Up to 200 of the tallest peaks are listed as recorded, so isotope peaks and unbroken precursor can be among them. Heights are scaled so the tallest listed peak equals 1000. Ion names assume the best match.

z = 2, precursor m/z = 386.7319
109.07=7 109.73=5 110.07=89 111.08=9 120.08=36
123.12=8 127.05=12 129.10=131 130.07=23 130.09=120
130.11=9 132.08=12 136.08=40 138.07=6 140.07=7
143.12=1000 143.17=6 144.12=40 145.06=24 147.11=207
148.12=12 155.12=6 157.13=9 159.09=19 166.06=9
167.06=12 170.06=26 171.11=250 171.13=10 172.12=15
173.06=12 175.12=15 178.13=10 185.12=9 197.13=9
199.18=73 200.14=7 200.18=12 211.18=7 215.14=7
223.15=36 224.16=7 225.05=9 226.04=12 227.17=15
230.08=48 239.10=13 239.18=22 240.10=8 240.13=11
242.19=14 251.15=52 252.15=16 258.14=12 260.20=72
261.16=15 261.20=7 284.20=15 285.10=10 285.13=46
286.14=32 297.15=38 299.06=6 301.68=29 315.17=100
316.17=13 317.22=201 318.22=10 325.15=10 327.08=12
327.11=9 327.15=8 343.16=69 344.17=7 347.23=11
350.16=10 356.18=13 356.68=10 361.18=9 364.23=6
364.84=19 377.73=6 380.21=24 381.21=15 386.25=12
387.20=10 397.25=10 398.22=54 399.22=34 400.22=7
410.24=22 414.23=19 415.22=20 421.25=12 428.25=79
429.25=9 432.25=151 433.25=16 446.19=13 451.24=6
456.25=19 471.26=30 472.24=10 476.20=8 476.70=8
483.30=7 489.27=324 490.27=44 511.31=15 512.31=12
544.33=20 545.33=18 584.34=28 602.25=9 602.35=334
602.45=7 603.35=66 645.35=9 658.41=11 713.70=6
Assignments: 147.11 is y(1), 260.20 is y(2), 317.22 is y(3), 432.25 is y(4), 489.27 is y(5), 602.35 is y(6), 301.68 is y(6) 2+, 171.11 is b(2), 284.20 is b(3), 456.25 is b(5), 129.10 is y(1)-H2O, 130.09 is y(1)-NH3, 242.19 is y(2)-H2O, 414.23 is y(4)-H2O, 415.22 is y(4)-NH3, 472.24 is y(5)-NH3, 143.12 is a(2), 428.25 is a(5), 377.73 is parent-H2O 2+, 145.06 is internal-GN[Deamidated]-CO, 173.06 is internal-GN[Deamidated], 199.18 is internal-LL-CO, 227.17 is internal-LL, 230.08 is internal-GN[Deamidated]G, 286.14 is internal-LGN[Deamidated], 343.16 is internal-LGN[Deamidated]G, 130.11 is y(1)-H2O iso1, 144.12 is a(2) iso1, 148.12 is y(1) iso1, 172.12 is b(2) iso1, 200.18 is internal-LL-CO iso1, 261.20 is y(2) iso1, 318.22 is y(3) iso1, 344.17 is internal-LGN[Deamidated]G iso1, 429.25 is a(5) iso1, 433.25 is y(4) iso1, 490.27 is y(5) iso1, 603.35 is y(6) iso1
Call: GLLGN[Deamidated]GIK
ID confidence: confident, 99%
Close rivals: -
PTMs: deamidation on N5
Calculated mass: 771.4491 Da
Mass error: +0.2 ppm
Intensity explained: 72%
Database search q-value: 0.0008
From protein: phospholipid-hydroperoxide glutathione peroxidase (gpx4a, A0A1S3MM00)

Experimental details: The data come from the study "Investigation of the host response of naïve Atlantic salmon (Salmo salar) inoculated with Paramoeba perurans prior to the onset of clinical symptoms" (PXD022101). The sample under study is from Salmo salar. Recorded for this sample: material: blood serum. Protease for the digest: trypsin. Measured on Q Exactive (HCD).